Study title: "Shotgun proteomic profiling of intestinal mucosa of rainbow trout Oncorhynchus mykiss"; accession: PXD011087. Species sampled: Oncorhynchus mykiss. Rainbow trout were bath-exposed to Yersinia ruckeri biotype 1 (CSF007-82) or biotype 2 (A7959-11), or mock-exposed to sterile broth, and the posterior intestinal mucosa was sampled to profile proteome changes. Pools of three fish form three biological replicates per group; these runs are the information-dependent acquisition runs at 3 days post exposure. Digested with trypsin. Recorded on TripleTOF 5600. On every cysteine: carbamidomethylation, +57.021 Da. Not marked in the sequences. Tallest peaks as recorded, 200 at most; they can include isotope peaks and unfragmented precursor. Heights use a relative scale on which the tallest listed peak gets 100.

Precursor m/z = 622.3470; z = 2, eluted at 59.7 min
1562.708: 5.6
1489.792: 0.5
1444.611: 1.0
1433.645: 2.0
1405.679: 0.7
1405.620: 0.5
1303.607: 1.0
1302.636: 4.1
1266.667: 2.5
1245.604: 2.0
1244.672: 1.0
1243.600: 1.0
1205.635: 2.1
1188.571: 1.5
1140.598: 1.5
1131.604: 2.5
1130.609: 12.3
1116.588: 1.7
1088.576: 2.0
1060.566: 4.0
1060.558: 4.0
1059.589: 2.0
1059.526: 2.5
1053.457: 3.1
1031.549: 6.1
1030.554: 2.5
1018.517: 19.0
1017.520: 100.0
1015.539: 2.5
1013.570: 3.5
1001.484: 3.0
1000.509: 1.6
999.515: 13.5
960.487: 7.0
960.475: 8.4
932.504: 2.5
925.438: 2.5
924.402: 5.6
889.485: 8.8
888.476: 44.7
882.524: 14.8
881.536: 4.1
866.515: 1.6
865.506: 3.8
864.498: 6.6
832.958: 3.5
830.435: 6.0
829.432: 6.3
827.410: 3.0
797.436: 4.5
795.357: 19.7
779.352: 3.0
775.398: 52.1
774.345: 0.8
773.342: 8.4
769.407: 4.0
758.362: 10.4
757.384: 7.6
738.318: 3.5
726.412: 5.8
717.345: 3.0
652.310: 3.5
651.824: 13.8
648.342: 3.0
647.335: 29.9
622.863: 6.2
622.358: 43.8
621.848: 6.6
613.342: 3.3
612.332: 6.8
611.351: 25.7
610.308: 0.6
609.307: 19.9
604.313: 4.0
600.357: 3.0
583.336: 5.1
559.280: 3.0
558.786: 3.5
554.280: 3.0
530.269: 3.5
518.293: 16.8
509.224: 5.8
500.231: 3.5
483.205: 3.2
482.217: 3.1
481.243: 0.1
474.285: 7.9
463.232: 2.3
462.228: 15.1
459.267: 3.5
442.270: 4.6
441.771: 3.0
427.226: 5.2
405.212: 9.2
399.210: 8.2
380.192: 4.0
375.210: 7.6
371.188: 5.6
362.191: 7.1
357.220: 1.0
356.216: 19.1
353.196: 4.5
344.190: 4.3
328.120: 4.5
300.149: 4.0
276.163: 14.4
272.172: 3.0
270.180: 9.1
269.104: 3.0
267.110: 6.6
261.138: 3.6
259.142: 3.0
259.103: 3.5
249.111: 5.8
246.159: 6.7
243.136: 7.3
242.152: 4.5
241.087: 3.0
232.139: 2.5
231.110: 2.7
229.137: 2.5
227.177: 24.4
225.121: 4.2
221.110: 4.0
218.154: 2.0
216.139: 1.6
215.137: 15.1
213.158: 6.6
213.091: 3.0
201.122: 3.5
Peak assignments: b2 = 227.177, internal-LQ = 242.152, internal-LE = 243.136, y2-NH3 = 259.142, y2 = 276.163, b3 = 356.216, b3 isotope = 357.220, y3 = 405.212, internal-ELQE = 500.231, y4 = 518.293, y5 = 647.335, y5 isotope = 648.342, b6 = 726.412, y6-H2O = 757.384, y6-NH3 = 758.362, y6 = 775.398, y7 = 888.476, y7 isotope = 889.485, y8-H2O = 999.515, y8-H2O isotope = 1000.509, y8 = 1017.520, y8 isotope = 1018.517, y9 = 1130.609, y9 isotope = 1131.604
Peptide: LLELQELETR, probability 0.99
PTMs: none; Chemical formula: C54H94N14O19; Calculated mass: 1242.6820 Da; Precursor error: -2.0 ppm; Matched intensity: 44%; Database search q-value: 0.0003; Observed mass: 1242.679 Da